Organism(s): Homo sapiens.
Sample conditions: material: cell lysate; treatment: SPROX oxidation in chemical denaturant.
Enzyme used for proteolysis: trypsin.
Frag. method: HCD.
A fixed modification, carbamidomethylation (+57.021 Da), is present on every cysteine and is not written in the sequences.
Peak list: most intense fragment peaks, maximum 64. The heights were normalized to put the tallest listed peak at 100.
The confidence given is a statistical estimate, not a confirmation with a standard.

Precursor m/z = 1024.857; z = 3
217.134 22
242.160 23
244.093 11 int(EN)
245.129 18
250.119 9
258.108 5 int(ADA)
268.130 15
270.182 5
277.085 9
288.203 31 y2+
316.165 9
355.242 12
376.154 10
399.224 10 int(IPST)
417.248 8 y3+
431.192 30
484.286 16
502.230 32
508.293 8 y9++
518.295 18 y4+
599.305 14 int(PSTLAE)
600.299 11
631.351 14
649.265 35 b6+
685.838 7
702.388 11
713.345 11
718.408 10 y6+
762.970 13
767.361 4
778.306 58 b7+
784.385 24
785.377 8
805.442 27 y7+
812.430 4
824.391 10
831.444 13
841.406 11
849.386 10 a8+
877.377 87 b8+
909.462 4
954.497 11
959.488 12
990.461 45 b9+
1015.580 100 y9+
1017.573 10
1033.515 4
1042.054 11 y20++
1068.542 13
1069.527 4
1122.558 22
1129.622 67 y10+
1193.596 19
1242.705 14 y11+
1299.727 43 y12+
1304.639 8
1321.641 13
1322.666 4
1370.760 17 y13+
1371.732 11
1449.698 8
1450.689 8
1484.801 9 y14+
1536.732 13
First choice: (ac)-AFADAMEVIPSTLAENAGLNPISTVTELR
Confidence: near certain, 99%
Alternative assignments: none close
Modified residues: acetylation on the N-terminus | Formula: C134H218N34O46S | Cleavages seen: 15 of 28 | Protein match: T-complex protein 1 subunit delta (CCT4, P50991) | Location: 453-481 | Organism: Homo sapiens